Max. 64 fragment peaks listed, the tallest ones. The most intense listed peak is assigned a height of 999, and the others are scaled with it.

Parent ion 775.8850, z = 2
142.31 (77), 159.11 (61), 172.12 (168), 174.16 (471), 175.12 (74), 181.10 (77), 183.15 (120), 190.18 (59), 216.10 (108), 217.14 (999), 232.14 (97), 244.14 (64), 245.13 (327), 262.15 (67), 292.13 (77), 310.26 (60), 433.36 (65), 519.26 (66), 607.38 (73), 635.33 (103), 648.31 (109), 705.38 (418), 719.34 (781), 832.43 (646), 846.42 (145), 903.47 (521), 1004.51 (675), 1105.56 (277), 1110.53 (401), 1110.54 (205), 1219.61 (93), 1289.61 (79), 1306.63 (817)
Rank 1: MLSNTTAIAEAWSR
Estimated probability: 99%
Modifications: none | Formula: C66H107N19O22S | Calculated mass: 1549.7559 Da | Backbone bonds with an ion: 11 of 13 | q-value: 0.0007 | Observed mass: 1549.755 Da | Peptide ends: one end was not made by the enzyme | Order not fixed by the main ion series: M1-L2, A11-W12
Annotation: y1 = 175.12, int. NT = 216.10, a2 = 217.14, y2-H2O = 244.14, b2 = 245.13, y2 = 262.15, y4 = 519.26, b6 = 648.31, b7 = 719.34, b8 = 832.43, b9 = 903.47, y9 = 1004.51, y10 = 1105.56, y11 = 1219.61, b12 = 1289.61, y12 = 1306.63

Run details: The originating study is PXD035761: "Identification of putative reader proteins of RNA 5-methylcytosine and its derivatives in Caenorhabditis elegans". organism=Caenorhabditis elegans. Peptides were produced with trypsin as the protease. For these measurements the instrument was Q Exactive. Fragments with a clear isotope pattern were recalculated as singly charged ions.